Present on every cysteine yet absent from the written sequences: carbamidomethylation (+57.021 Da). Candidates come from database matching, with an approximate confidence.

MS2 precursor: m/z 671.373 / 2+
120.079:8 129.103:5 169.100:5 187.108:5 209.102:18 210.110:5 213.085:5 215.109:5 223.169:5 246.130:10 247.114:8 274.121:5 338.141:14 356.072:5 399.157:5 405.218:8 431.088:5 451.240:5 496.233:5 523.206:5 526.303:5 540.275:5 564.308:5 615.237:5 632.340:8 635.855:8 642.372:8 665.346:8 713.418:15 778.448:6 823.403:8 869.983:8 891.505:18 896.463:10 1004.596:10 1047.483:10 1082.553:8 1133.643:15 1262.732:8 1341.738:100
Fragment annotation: 665.346 [y5] | 778.448 [y6] | 891.505 [y7] | 1004.596 [y8] | 1133.643 [y9] | 635.855 [y10 2+] | 209.102 [b2] | 338.141 [b3] | 564.308 [b5] | 1082.553 [b9] | 129.103 [y1-H2O] | 1341.738 [parent] | 120.079 [imm F]
Ranked matches:
  AHEILIEEFLK - firm, 99%
Mods: none | Formula: C63H100N14O18 | Matched intensity: 55% | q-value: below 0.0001 | Measured neutral mass: 1340.731 Da | Order taken from the database: E7-F9, L10-K11

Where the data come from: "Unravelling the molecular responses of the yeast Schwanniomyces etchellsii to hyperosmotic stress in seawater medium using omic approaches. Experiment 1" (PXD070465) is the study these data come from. Recorded for this sample: organism: Schwanniomyces etchellsii; strain: CECT 11406; material: yeast cells. The sample was digested using trypsin. The instrument was TripleTOF 6600+.